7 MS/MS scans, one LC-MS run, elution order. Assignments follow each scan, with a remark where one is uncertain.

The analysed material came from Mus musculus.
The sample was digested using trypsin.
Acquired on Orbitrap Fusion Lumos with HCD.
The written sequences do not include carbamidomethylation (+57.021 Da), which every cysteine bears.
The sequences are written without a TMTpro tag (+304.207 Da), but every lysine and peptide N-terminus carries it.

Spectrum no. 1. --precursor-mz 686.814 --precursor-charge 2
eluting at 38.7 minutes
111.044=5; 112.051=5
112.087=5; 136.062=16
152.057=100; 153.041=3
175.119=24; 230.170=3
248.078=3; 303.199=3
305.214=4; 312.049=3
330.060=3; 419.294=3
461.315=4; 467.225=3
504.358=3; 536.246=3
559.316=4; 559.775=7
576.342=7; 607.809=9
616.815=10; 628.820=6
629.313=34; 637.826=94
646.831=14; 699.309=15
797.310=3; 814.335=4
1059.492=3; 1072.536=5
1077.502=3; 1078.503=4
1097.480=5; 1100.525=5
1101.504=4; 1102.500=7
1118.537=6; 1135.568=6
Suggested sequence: RDYS(ph)YER (99%)
PTMs: phosphorylation on S4
Formula: C50[13C]7H87N14[15N]2O21P
Peak identities: y1+ = 175.119; y3+ = 467.225; b1+ = 461.315; b2+ = 576.342; y4-H3PO4+ = 536.246; y5-H3PO4+ = 699.309; y6-H3PO4+ = 814.335; b2-NH3+ = 559.316; b6-H3PO4+ = 1100.525; prec-H3PO4++ = 637.826; imm R-NH3 = 112.087; tag ion = 305.214

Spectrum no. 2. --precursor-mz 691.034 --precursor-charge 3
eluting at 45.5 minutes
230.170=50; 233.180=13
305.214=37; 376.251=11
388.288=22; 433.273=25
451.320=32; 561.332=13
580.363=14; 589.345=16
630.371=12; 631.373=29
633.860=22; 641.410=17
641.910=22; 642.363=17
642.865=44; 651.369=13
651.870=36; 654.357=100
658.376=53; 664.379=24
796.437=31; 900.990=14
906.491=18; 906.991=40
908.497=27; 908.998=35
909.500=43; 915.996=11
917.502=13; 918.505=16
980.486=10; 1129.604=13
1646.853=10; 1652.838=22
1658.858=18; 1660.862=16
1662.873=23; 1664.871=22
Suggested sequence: QQKS(ph)DSEEK (98%)
PTMs: phosphorylation on S4
Formula: C66[13C]21H147N16[15N]6O32P
Peak identities: y1+ = 451.320; y2+ = 580.363; y4+ = 796.437; b1+ = 433.273; b2+ = 561.332; y6-H3PO4+ = 980.486; b5-H3PO4++ = 589.345; prec-H3PO4+++ = 658.376; tag ion = 305.214

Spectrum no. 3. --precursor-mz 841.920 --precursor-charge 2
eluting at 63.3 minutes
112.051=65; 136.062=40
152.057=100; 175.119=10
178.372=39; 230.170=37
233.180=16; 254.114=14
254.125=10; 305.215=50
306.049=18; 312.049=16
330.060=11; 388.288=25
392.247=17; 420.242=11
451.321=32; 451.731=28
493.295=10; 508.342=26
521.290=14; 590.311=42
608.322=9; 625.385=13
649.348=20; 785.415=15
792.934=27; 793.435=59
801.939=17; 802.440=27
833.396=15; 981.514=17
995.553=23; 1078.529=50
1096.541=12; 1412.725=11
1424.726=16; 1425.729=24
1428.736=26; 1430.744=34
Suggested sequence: SES(ph)PLCSSK (99%)
PTMs: phosphorylation on S3
Formula: C55[13C]14H118N13[15N]4O26PS
Peak identities: y1+ = 451.321; y3+ = 625.385; y4+ = 785.415; y6+ = 995.553; b1+ = 392.247; b2+ = 521.290; b3-H3PO4+ = 590.311; a2+ = 493.295; prec-H3PO4++ = 792.934; tag ion = 305.215

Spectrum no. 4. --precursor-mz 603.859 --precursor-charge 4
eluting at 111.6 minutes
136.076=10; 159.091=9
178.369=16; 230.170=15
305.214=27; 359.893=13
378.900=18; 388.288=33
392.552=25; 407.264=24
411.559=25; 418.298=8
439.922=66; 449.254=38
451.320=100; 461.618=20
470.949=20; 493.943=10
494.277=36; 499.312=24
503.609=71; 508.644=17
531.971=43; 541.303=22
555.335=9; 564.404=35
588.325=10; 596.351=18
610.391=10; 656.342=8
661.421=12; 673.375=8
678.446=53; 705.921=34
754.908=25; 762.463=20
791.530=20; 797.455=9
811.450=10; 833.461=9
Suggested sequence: RKS(ph)DGIYIINLK (99%)
PTMs: phosphorylation on S3
Formula: C88[13C]21H186N21[15N]6O30P
Peak identities: y1+ = 451.320; y2+ = 564.404; y3+ = 678.446; y4+ = 791.530; b4++ = 588.325; b4+++ = 392.552; b5+++ = 411.559; b6++ = 673.375; b6+++ = 449.254; b7++ = 754.908; b7+++ = 503.609; b8++ = 811.450; b8+++ = 541.303; y3-NH3+ = 661.421; b7-H3PO4++ = 705.921; b8-H3PO4++ = 762.463; imm Y = 136.076; tag ion = 305.214

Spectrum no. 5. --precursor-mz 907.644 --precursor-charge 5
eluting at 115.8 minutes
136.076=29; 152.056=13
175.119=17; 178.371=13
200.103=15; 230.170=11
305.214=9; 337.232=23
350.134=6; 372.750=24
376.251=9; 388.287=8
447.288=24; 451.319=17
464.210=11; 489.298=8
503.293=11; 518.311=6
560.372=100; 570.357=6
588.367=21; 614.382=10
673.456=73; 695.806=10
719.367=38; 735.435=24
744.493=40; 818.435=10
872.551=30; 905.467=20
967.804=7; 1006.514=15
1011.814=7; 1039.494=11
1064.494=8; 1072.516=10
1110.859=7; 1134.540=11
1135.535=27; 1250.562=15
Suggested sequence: AALLAQYADVT(ph)DEEDEADKKDDAGASTANVSSDR (75%); else AALLAQY(ph)ADVTDEEDEADKKDDAGASTANVSSDR (15%)
The site of the modification is ambiguous.
Peak identities for the leading candidate: y1+ = 175.119; y4+ = 464.210; y11+ = 1064.494; y12+ = 1135.535; y13+ = 1250.562; y23+++ = 1011.814; b1+ = 376.251; b2+ = 447.288; b3+ = 560.372; b4+ = 673.456; b5+ = 744.493; b6+ = 872.551; AQ internal = 200.103; YAD internal = 350.134; imm Y = 136.076; tag ion = 305.214

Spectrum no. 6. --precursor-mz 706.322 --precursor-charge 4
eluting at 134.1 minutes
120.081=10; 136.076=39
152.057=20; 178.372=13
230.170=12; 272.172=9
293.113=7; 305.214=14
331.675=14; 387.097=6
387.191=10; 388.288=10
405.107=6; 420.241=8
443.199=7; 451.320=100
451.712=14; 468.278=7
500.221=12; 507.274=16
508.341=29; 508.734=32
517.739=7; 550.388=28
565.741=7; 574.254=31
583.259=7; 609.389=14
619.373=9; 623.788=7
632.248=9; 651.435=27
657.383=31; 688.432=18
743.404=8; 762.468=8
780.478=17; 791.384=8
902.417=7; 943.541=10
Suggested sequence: DSS(ph)SQENMVEDCLYETVK (50%); else DSSS(ph)QENMVEDCLYETVK (35%); else other (15%)
The site of the modification is ambiguous.
Peak identities for the leading candidate: y1+ = 451.320; y2+ = 550.388; y3+ = 651.435; y4+ = 780.478; y5+ = 943.541; b1+ = 420.241; b2+ = 507.274; y4-H2O+ = 762.468; b5-H3PO4+ = 791.384; YE internal = 293.113; EDC-H2O internal = 387.097; EDC internal = 405.107; imm Y = 136.076; tag ion = 305.214

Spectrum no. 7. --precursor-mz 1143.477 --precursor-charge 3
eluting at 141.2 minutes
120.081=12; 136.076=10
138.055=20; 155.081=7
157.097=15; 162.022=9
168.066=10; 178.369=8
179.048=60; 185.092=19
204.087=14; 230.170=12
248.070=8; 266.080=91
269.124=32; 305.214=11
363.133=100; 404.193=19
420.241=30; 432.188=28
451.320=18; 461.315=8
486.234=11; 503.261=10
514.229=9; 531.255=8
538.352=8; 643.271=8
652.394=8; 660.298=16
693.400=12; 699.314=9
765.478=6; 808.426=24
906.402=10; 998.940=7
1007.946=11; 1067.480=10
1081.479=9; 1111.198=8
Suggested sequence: RYS(ph)DGWCEGVSSEGTGFFPGNYVEPSC (85%); else other (15%)
PTMs: phosphorylation on S3
Formula: C140[13C]7H208N35[15N]2O52PS2
Peak identities: y1+ = 179.048; y2+ = 266.080; y3+ = 363.133; b1+ = 461.315; b4+ = 906.402; y2-H2O+ = 248.070; b3-H3PO4+ = 693.400; b4-H3PO4+ = 808.426; b9-H3PO4++ = 699.314; b16-H3PO4++ = 1007.946; b17-H3PO4++ = 1081.479; PG internal = 155.081; GV internal = 157.097; PS internal = 185.092; PGN internal = 269.124; PGNY internal = 432.188; PGNYV internal = 531.255; PGNYVE internal = 660.298; imm F = 120.081; imm Y = 136.076; tag ion = 305.214